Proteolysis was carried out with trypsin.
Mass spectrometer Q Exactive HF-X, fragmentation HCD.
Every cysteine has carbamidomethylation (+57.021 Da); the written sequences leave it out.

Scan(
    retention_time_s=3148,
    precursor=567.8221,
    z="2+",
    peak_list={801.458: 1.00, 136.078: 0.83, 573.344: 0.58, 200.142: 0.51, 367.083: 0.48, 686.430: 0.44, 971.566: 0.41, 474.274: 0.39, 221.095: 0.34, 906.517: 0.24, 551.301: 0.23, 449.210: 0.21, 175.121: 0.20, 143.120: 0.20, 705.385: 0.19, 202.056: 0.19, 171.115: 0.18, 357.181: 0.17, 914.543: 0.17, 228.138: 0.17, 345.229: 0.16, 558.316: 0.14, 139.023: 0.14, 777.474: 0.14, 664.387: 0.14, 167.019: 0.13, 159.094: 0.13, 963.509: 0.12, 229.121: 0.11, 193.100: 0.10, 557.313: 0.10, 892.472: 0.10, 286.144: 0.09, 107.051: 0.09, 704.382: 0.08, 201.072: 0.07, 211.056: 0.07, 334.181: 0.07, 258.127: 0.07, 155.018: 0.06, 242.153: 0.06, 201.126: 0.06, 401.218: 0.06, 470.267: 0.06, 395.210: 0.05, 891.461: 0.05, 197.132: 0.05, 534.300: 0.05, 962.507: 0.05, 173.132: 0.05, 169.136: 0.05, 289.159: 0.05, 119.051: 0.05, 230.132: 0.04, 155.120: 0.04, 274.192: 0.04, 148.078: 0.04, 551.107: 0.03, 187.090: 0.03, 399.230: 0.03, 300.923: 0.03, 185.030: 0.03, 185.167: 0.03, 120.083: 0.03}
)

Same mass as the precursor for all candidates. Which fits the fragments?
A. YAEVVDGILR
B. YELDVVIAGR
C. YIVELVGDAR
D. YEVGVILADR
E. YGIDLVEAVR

Best fit: E

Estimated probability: 99%
Marked peaks: Y immonium 136.078, GI-CO internal 143.120, GI internal 171.115, y1 175.121, a2 193.100, ID-CO internal 201.126, b2 221.095, ID internal 229.121, y2 274.192, GID internal 286.144, b3 334.181, y3 345.229, GIDL internal 399.230, b4 449.210, y4 474.274, y5 573.344, y6 686.430, y7 801.458, y8 914.543, y9 971.566